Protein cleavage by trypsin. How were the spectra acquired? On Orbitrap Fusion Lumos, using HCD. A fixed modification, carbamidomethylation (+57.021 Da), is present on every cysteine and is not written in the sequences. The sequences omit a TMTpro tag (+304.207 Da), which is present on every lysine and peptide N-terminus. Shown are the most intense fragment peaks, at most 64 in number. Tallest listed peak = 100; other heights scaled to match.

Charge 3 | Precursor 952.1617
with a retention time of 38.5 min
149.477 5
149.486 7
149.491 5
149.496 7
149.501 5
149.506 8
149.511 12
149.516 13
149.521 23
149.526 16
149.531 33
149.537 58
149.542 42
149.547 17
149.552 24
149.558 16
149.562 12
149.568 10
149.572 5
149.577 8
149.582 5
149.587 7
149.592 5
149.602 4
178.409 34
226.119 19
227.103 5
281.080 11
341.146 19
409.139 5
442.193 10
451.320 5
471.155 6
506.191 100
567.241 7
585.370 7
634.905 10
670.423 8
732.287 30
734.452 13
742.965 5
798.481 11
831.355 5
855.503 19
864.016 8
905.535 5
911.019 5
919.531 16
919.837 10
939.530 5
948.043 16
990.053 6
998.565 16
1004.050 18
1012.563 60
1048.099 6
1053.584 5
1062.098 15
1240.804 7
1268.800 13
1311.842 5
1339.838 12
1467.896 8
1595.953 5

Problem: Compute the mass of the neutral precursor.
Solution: Taking the proton mass 1.00728 off the m/z and then multiplying by 3 gives 2853.463 Da.

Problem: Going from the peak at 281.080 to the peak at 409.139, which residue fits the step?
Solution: Here the gap is 128.059, a match for glutamine (Q) with its residue mass of 128.059.

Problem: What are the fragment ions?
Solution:
- 281.080: y2 +DM(+15.99)
- 409.139: y3 +Q
- 506.191: y4 +P
- 732.287: y6 +PE
- 831.355: y7 +V
- 585.370: b8²⁺
- 1268.800: b9 +V
- 634.905: b9²⁺
- 1339.838: b10 +A
- 670.423: b10²⁺
- 1467.896: b11 +Q
- 734.452: b11²⁺
- 1595.953: b12 +Q
- 798.481: b12²⁺
- 855.503: b13²⁺ +N
- 919.531: b14²⁺ +Q
- 948.043: b15²⁺ +G
- 1012.563: b16²⁺ +E
- 1062.098: b17²⁺ +V
- 442.193: y4-CH4SO
- 911.019: b14-NH3²⁺
- 939.530: b15-NH3²⁺
- 1004.050: b16-NH3²⁺
- 1053.584: b17-NH3²⁺
- 1240.804: a9
- 1311.842: a10
- 226.119: int(PQ)
- 227.103: int(PE)
- 341.146: int(PQD)
- 567.241: int(PEPQD)

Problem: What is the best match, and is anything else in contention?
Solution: VLRPQVTAVAQQNQGEVPEPQDM(+15.99)
Match confidence: near certain
Other contenders: none close

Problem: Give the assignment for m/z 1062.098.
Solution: The peak at m/z 1062.098 is assigned to b17²⁺, which represents the first 17 residues (VLRPQVTAVAQQNQGEV), charge 2+.

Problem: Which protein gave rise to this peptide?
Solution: Cytoplasmic dynein 1 heavy chain 1 (DYNC1H1, Q14204), residues 483 to 505.

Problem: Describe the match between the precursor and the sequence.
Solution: The error is +0.6 ppm, given a calculated m/z of 952.1611.